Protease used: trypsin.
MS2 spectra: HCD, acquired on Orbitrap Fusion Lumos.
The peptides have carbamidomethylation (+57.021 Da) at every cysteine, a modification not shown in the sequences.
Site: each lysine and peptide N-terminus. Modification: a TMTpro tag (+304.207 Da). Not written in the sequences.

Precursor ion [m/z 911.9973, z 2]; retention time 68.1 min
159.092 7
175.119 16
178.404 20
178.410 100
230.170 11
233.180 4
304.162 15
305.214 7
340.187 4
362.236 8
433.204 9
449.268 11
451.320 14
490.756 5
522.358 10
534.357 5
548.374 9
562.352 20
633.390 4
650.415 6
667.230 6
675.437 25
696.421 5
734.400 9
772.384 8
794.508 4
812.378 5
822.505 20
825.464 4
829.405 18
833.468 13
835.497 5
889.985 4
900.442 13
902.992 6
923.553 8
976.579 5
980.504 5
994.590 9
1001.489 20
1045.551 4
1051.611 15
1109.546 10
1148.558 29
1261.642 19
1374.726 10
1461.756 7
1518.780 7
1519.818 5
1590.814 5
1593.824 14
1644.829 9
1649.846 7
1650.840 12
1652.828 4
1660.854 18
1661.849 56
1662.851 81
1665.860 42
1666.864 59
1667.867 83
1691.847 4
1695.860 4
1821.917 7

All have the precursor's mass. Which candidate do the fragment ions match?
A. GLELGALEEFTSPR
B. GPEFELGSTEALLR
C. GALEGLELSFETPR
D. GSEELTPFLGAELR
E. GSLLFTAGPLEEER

(E)

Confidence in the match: confident, 99%
Peak identities: 1148.558 is y10, 675.437 is b4, 822.505 is b5, 562.352 is b3, 1001.489 is y9, 1261.642 is y11, 829.405 is y7, 175.119 is y1, 1051.611 is b8, 304.162 is y2, 900.442 is y8, 449.268 is b2, 1374.726 is y12, 994.590 is b7, 433.204 is y3, 362.236 is b1, 772.384 is y6, 923.553 is b6, 1461.756 is y13, 305.214 is whole tag, 902.992 is precursor-H2O 2+, 812.378 is y7-NH3, 534.357 is a3, 976.579 is b7-H2O, 794.508 is a5, 340.187 is internal-PLE